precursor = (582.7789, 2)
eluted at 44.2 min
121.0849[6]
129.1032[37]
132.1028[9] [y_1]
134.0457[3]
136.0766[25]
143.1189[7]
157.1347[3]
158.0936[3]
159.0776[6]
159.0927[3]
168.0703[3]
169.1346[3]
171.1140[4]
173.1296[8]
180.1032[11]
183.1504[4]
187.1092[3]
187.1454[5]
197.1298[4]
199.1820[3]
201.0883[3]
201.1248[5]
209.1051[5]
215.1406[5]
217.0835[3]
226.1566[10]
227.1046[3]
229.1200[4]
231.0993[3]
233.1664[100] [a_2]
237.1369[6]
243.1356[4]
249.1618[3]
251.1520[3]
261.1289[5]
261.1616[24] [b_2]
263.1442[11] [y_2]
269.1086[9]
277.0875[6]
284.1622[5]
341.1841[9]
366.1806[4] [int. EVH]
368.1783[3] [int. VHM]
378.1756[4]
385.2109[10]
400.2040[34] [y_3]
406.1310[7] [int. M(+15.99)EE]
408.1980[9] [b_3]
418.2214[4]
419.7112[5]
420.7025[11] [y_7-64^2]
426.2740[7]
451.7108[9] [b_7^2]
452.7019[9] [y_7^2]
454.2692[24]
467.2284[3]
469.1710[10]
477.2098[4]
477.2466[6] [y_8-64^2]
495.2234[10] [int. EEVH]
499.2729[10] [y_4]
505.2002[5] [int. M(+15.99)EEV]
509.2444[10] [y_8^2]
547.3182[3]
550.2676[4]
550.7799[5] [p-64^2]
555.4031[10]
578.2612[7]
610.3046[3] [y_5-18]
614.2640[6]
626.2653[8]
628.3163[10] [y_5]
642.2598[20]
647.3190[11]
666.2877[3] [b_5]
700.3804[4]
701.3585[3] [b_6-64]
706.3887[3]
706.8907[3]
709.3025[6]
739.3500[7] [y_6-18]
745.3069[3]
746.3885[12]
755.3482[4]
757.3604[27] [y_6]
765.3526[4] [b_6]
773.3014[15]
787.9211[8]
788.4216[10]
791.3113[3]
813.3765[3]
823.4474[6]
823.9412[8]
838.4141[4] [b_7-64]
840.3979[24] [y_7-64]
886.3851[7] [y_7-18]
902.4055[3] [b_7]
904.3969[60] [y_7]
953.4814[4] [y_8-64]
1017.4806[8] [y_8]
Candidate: FLM(+15.99)EEVHMI, confident, 99%
Modified residues: oxidation on M3
Theoretical neutral mass: 1163.5355 Da
Matched intensity: 49%
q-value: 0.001
From protein: ATP-binding cassette sub-family C member 5 (ABCC5, O15440)
Protein positions: 471-479
Organism: Homo sapiens
Neutral mass: 1163.543 Da

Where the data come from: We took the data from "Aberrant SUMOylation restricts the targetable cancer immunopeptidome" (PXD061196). This sample is of Homo sapiens origin. Experimental condition: strain: Karpas-1106P; material: cells (cell line); health: primary mediastinal large B-cell lymphoma; extract: HLA class-I bound peptides (W6/32 immunopurification). The peptides went into the measurement without being digested by a protease. Which instrument and fragmentation? Q Exactive and HCD.